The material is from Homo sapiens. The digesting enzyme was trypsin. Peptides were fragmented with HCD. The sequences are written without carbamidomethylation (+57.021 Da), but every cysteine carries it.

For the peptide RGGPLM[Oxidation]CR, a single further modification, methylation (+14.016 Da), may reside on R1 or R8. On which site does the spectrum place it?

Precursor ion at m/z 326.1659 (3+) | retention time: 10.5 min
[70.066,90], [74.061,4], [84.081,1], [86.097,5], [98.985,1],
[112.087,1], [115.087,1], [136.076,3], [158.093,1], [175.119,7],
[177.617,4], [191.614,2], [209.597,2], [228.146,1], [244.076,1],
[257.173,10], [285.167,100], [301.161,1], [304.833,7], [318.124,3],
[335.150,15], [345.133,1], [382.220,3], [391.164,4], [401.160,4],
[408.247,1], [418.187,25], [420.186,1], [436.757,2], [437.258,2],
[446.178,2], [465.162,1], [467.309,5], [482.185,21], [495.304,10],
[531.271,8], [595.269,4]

The modified residue is R1: R[Methyl]GGPLM[Oxidation]CR. A fit to b3 at 285.167, y2 at 335.150 and y3 at 482.185 is obtained with R1 and not with R8.

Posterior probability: 99%
Labelled peaks: 70.07 -> imm P, 86.10 -> imm L/I, 112.09 -> imm R-17, 158.09 -> y1-17, 175.12 -> y1, 191.61 -> b4(2+), 228.15 -> b2, 257.17 -> a3, 285.17 -> b3, 304.83 -> p-64(3+), 318.12 -> y2-17, 335.15 -> y2, 382.22 -> b4, 418.19 -> y3-64, 465.16 -> y3-17, 467.31 -> a5, 482.19 -> y3, 495.30 -> b5, 531.27 -> y4-64, 595.27 -> y4